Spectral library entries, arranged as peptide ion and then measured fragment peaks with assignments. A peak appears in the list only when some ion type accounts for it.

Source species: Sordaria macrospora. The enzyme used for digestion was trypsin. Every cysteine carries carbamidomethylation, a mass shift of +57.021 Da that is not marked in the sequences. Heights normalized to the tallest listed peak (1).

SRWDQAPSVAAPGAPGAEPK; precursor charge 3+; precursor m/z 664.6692
-----
147.113 ... 0.017 "y1"
155.082 ... 0.065 "internal PG"
157.097 ... 0.015 "internal PS-28"
159.092 ... 0.014 "immonium W"
167.081 ... 0.055 "internal PS-18"
185.092 ... 0.034 "internal PS"
226.118 ... 0.103 "internal APG"
226.155 ... 0.016 "y2-18"
244.165 ... 0.104 "y2"
266.150 ... 0.039 "internal PSV-18"
284.160 ... 0.017 "internal PSV"
451.230 ... 0.031 "internal PGAPGA"
464.716 ... 0.015 "b8(2+)"
541.263 ... 0.027 "b10-17(2+)"
545.245 ... 0.058 "b4"
598.319 ... 0.353 "y6"
669.359 ... 0.061 "y7"
673.304 ... 0.081 "b5"
716.349 ... 0.053 "a6"
726.378 ... 0.094 "y8"
744.342 ... 0.277 "b6"
805.424 ... 0.014 "y9-18"
823.431 ... 1.000 "y9"
841.393 ... 0.032 "b7"
894.464 ... 0.081 "y10"
900.427 ... 0.024 "a8"
910.417 ... 0.261 "b8-18"
928.427 ... 0.156 "b8"
965.507 ... 0.061 "y11"
999.496 ... 0.103 "a9"
1009.481 ... 0.106 "b9-18"
1027.495 ... 0.185 "b9"
1070.534 ... 0.053 "a10"
1098.528 ... 0.179 "b10"
1141.573 ... 0.132 "a11"
1169.570 ... 0.181 "b11"
-----
Reliability: 99%

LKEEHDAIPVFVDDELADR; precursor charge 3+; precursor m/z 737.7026
-----
175.119 ... 0.193 "y1"
197.128 ... 0.251 "internal PV"
219.149 ... 0.104 "internal VF-28"
247.144 ... 0.050 "internal VF"
267.108 ... 0.013 "internal EH"
273.118 ... 0.016 "y2-17"
290.144 ... 0.022 "y2"
344.196 ... 0.112 "internal PVF"
360.106 ... 0.019 "internal DDE"
361.182 ... 0.059 "y3"
443.263 ... 0.018 "internal PVFV"
474.267 ... 0.134 "y4"
558.288 ... 0.023 "b10-17(2+)"
585.298 ... 0.018 "y5-18"
603.308 ... 0.259 "y5"
637.320 ... 0.017 "b5"
718.335 ... 0.383 "y6"
752.354 ... 0.043 "b6"
795.394 ... 0.013 "a7"
823.394 ... 0.267 "b7"
833.361 ... 0.976 "y7"
908.476 ... 0.120 "a8"
918.463 ... 0.058 "b8-18"
932.428 ... 0.634 "y8"
936.478 ... 0.763 "b8"
1033.536 ... 0.027 "b9"
1061.496 ... 0.014 "y9-18"
1079.497 ... 1.000 "y9"
1132.595 ... 0.264 "b10"
1178.566 ... 0.105 "y10"
1258.605 ... 0.017 "y11-17"
1275.621 ... 0.357 "y11"
-----
Reliability: 99%

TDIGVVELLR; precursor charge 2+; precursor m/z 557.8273
-----
86.097 ... 0.571 "immonium L/I"
171.112 ... 0.026 "internal IG"
175.119 ... 0.080 "y1"
189.087 ... 0.109 "a2"
201.123 ... 0.049 "internal DI-28"
217.082 ... 0.314 "b2"
229.119 ... 0.014 "internal DI"
270.181 ... 0.045 "internal IGV"
271.177 ... 0.013 "y2-17"
286.140 ... 0.016 "internal DIG"
288.203 ... 0.031 "y2"
312.154 ... 0.020 "b3-18"
330.165 ... 0.017 "b3"
369.176 ... 0.042 "b4-18"
387.188 ... 0.069 "b4"
401.286 ... 0.091 "y3"
458.258 ... 0.015 "a5"
468.241 ... 0.010 "b5-18"
486.253 ... 0.024 "b5"
530.330 ... 0.162 "y4"
629.397 ... 0.568 "y5"
728.465 ... 0.134 "y6"
785.488 ... 1.000 "y7"
898.571 ... 0.251 "y8"
1013.589 ... 0.018 "y9"
-----
Reliability: 99%

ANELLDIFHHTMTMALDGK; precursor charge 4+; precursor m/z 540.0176
-----
158.092 ... 0.070 "a2"
169.061 ... 0.421 "b2-17"
186.087 ... 0.466 "b2"
201.123 ... 0.200 "internal LD-28"
204.134 ... 1.000 "y2"
215.139 ... 0.411 "internal EL-28"
216.097 ... 0.116 "internal NE-28"
226.081 ... 0.085 "internal NE-18"
229.118 ... 0.240 "internal LD"
243.133 ... 0.133 "internal EL"
244.092 ... 0.216 "internal NE"
275.123 ... 0.088 "internal HH"
285.134 ... 0.237 "internal FH"
298.103 ... 0.235 "b3-17"
300.154 ... 0.045 "internal ALD"
315.129 ... 0.203 "b3"
319.161 ... 0.627 "y3"
342.200 ... 0.099 "internal LLD"
357.176 ... 0.118 "internal NEL"
398.216 ... 0.071 "internal IFH"
411.187 ... 0.112 "b4-17"
432.244 ... 0.401 "y4"
503.282 ... 0.686 "y5"
513.243 ... 0.059 "internal DIFH"
634.320 ... 0.317 "y6"
694.830 ... 0.042 "y12(2+)"
735.371 ... 0.472 "y7"
865.418 ... 0.113 "y15(2+)"
967.460 ... 0.337 "y9"
1086.507 ... 0.075 "y10-18"
1104.513 ... 0.294 "y10"
1241.568 ... 0.162 "y11"
1501.717 ... 0.376 "y13"
1616.742 ... 0.454 "y14"
-----
Reliability: 99%